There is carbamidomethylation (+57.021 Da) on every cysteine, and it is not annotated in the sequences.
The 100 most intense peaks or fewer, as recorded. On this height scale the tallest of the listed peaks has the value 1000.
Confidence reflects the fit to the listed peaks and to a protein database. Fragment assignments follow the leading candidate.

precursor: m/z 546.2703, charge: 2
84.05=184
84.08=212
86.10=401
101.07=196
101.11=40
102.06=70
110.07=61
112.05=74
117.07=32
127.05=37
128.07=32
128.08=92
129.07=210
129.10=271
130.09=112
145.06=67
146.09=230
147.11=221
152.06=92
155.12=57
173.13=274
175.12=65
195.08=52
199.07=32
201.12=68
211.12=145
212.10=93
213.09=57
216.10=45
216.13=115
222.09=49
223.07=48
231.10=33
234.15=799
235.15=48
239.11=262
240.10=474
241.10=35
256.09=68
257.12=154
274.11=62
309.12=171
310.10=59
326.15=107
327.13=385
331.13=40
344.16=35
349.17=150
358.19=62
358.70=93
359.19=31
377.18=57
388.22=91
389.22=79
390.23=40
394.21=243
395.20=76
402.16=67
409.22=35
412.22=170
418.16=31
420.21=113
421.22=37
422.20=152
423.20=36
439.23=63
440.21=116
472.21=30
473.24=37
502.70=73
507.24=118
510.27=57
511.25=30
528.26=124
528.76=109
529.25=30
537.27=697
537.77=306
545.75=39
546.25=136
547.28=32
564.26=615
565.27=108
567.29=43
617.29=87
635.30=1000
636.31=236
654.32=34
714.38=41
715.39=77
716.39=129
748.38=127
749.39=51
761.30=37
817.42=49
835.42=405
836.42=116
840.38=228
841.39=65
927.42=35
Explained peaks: 147.11 is y1; 234.15 is y2; 349.17 is y3; 420.21 is y4; 507.24 is y5; 564.26 is y6; 635.30 is y7; 748.38 is y8; 835.42 is y9; 257.12 is b2; 344.16 is b3; 129.10 is y1-H2O; 130.09 is y1-NH3; 216.13 is y2-H2O; 617.29 is y7-H2O; 473.24 is y10-H2O 2+; 239.11 is b2-H2O; 240.10 is b2-NH3; 326.15 is b3-H2O; 327.13 is b3-NH3; 439.23 is b4-H2O; 440.21 is b4-NH3; 510.27 is b5-H2O; 511.25 is b5-NH3; 567.29 is b6-H2O; 654.32 is b7-H2O; 840.38 is b9-H2O; 927.42 is b10-H2O; 101.07 is a1; 537.27 is parent-H2O 2+; 117.07 is int. GS-CO; 127.05 is int. GS-H2O; 129.07 is int. AG; 145.06 is int. GS; 173.13 is int. SI-CO; 201.12 is int. SI; 216.10 is int. QS; 256.09 is int. SAD-H2O; 274.11 is int. SAD; 331.13 is int. GSAD; 84.05 is imm Q-NH3; 84.08 is imm K-NH3; 86.10 is imm L/I; 101.11 is imm K; 235.15 is y2 iso1; 241.10 is b2-NH3 iso1; 537.77 is parent-H2O 2+ iso1; 565.27 is y6 iso1; 636.31 is y7 iso1; 749.39 is y8 iso1; 836.42 is y9 iso1; 841.39 is b9-H2O iso1
ID: QQSIAGSADSK (prob. 0.99)
Mods: none
Chemical formula: C43H74N14O19
Calculated mass: 1090.5255 Da
Intensity explained: 72%
Source protein: Aminoacyl tRNA synthase complex-interacting multifunctional protein 1 (AIMP1, Q12904)
Residues whose order the peaks leave open: none

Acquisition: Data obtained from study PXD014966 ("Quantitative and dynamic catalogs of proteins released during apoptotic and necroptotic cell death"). Material from Homo sapiens was analysed. Sample details: time: 3 h; method: label-free. Protease used: trypsin. The spectra were recorded with HCD fragmentation.